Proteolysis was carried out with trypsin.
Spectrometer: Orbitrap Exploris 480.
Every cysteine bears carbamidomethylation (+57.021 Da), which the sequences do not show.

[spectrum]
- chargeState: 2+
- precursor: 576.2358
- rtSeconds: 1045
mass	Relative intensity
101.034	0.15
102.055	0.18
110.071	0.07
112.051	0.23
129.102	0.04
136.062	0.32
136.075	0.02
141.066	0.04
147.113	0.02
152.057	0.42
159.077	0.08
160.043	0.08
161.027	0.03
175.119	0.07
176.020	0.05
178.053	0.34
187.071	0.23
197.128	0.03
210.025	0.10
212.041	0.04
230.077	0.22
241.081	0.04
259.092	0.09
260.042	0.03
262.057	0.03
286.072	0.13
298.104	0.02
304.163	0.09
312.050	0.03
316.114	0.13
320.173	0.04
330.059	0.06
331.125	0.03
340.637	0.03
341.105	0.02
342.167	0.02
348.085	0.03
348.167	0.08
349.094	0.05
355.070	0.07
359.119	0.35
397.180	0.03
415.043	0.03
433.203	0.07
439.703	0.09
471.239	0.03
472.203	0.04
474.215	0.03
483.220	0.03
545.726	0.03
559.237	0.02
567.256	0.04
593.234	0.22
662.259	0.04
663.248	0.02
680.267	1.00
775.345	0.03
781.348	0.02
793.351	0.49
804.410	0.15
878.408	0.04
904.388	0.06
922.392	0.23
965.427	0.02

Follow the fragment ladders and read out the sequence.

The precursor is at m/z 576.2358, its charge is 2+, and its neutral mass is 1150.457 Da.

y series, reading in from the C-terminus, initial value water plus a proton (19.018):
y1 175.119: +156.101 = R
y2 304.163: +129.044 = E
y3 433.203: +129.040 = E
y4 593.234: +160.031 = C(+57.02)
y5 680.267: +87.033 = S
y6 793.351: +113.084 = L/I
y7 922.392: +129.041 = E
End of the y ladder to MH+: 229.07 = a gap (could be D + N, in either order)

b ions: N-terminus first, starting mass one proton (1.007):
b1 101.034: +100.027 = G with the terminal +43.01
b2 230.077: +129.043 = E
b3 359.119: +129.042 = E
b4 472.203: +113.084 = L/I
b5 559.237: +87.034 = S

The matching sequence is (+43.01)-GEELSCEER, which has a calculated mass of 1150.456 Da. These steps cannot tell L from I.

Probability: 0.85
Fragment matches:
101.034  b(1)
102.055  immonium E
175.119  y(1)
230.077  b(2)
241.081  internal-EE-H2O
259.092  internal-EE
304.163  y(2)
331.125  a(3)
340.637  y(5)(2+)
341.105  b(3)-H2O
359.119  b(3)
397.180  y(6)(2+)
433.203  y(3)
472.203  b(4)
559.237  b(5)
593.234  y(4)
662.259  y(5)-H2O
680.267  y(5)
775.345  y(6)-H2O
793.351  y(6)
904.388  y(7)-H2O
922.392  y(7)